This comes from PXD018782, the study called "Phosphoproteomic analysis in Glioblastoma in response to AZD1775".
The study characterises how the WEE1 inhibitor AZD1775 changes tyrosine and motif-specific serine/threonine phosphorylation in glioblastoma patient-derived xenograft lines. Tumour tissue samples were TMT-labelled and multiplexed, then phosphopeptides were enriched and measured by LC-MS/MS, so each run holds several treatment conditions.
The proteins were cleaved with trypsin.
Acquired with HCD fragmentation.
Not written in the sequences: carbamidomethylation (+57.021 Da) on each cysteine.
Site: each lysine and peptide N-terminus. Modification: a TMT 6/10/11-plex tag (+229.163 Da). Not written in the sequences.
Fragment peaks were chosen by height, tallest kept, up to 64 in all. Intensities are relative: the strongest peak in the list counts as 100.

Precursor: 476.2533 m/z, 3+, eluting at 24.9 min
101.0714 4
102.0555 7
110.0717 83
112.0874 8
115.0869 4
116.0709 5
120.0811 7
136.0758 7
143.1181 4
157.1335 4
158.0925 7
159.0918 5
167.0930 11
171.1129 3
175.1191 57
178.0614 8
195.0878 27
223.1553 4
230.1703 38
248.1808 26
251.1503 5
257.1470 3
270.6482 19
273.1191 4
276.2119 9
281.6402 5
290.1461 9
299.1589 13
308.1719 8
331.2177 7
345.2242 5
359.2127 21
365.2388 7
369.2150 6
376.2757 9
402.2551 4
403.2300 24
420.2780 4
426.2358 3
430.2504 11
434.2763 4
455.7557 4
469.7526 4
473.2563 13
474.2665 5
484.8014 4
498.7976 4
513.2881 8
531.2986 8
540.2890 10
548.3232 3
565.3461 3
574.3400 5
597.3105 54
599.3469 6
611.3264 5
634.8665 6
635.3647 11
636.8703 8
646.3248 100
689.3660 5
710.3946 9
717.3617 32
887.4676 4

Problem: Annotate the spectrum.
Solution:
175.1191 → y1
290.1461 → y2
403.2300 → y3
540.2890 → y4
270.6482 → y4++
597.3105 → y5
299.1589 → y5++
710.3946 → y6
359.2127 → b1
430.2504 → b2
531.2986 → b3
646.3248 → b4
717.3617 → b5
887.4676 → b7
158.0925 → y1-NH3
273.1191 → y2-NH3
513.2881 → b3-H2O
331.2177 → a1
402.2551 → a2
689.3660 → a5
143.1181 → internal IG-CO
167.0930 → internal GH-CO
171.1129 → internal IG
195.0878 → internal GH
223.1553 → internal HL-CO
251.1503 → internal HL
308.1719 → internal IGH
102.0555 → E immonium
110.0717 → H immonium
112.0874 → R-NH3 immonium
230.1703 → cleaved tag

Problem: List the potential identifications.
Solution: EATDAIGHLDR
Estimated confidence: 99%